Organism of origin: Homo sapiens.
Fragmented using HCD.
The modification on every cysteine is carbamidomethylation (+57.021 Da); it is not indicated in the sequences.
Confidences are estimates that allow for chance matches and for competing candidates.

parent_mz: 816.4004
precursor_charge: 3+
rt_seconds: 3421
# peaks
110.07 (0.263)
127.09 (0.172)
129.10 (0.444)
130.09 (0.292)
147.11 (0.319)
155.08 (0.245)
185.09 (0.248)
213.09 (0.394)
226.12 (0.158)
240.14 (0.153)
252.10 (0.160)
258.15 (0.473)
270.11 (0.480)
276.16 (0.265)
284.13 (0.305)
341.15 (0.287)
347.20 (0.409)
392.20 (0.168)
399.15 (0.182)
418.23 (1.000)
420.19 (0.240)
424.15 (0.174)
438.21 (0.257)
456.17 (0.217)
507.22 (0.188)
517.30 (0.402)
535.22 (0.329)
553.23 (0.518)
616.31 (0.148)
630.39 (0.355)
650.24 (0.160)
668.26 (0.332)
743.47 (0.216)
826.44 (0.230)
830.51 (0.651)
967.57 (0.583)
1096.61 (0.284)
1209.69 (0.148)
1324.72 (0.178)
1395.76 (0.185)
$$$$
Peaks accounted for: H immonium 110.07; GP-CO internal 127.09; y1-H2O 129.10; y1-NH3 130.09; y1 147.11; GP internal 155.08; a2 185.09; b2 213.09; GPA internal 226.12; b3-H2O 252.10; y2-H2O 258.15; b3 270.11; y2 276.16; PAD internal 284.13; DGPA internal 341.15; y3 347.20; PADD internal 399.15; y4 418.23; b5-H2O 420.19; PADDG internal 456.17; y5 517.30; b6-H2O 535.22; b6 553.23; y6 630.39; b7-H2O 650.24; b7 668.26; y7 743.47; y16++ 826.44; y8 830.51; y9 967.57; y10 1096.61; y11 1209.69; y12 1324.72; y13 1395.76
Putative peptide: PDGPADDGAGAQADLEHSLLVAAEK - confident, 99%
Modifications: none
Calculated mass: 2446.1612 Da
Precursor mass error: +7.4 ppm
Intensity explained: 91%
Cleavages seen: 18 of 24
Source protein: Pro-opiomelanocortin (POMC, P01189)
Species: Homo sapiens
Residues whose order the peaks leave open: P1-D2, P4-D6, G8-A9, G10-Q12